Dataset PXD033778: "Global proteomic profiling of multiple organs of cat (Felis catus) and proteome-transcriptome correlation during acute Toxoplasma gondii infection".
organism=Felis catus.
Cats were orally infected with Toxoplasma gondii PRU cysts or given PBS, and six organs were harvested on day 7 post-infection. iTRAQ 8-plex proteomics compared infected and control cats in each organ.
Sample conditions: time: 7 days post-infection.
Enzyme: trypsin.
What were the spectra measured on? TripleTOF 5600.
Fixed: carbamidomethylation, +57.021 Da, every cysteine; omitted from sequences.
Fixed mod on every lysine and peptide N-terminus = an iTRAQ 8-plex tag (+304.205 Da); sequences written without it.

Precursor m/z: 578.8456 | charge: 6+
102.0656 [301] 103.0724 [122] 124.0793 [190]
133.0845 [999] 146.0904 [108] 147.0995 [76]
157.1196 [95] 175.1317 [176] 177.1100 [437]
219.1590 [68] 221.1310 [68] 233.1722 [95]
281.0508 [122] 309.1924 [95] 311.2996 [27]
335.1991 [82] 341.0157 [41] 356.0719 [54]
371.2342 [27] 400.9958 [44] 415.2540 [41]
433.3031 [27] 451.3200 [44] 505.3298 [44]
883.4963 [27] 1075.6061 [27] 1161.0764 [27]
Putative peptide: not identified
Observed mass: 3467.030 Da